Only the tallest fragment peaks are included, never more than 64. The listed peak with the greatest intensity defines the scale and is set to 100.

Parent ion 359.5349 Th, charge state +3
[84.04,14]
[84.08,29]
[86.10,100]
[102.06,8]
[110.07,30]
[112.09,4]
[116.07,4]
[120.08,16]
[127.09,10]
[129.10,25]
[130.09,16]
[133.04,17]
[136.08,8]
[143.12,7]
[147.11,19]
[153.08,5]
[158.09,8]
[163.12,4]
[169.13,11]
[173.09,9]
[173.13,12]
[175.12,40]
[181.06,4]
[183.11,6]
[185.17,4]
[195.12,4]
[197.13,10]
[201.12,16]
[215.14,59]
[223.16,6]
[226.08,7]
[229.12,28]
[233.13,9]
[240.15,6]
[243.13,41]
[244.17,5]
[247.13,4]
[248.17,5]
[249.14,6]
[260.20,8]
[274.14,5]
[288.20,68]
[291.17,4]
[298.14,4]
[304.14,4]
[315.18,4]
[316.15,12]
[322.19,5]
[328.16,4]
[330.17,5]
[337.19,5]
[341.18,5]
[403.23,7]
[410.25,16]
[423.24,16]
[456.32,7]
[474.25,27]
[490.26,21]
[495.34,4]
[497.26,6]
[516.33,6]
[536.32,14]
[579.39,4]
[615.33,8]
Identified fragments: 175.12 y_1, 288.20 y_2, 403.23 y_3, 490.26 y_4, 304.14 b_2, 474.25 b_4, 158.09 y_1-NH3, 240.15 b_2-CH4SO, 410.25 b_4-CH4SO, 229.12 b_4-NH3++, 298.14 ISD-H2O internal, 316.15 ISD internal, 86.10 immonium L/I, 112.09 immonium R-NH3
Assignment: M[Oxidation]RIGISDIR
Confidence: 0.99
Modifications: oxidation on M1 | Molecular formula: C44H81N15O14S | Calculated monoisotopic mass: 1075.5808 Da | Error: +1.9 ppm | Explained intensity: 39% | Cleavages seen: 6 of 8

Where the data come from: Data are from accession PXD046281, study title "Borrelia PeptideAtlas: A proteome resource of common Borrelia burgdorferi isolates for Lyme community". Taxon: Borreliella burgdorferi. Conditions of this sample: run type: fraction series; strain: B31-5A4; extract: total proteome, high pH reversed-phase fractionation; fraction: fraction 4.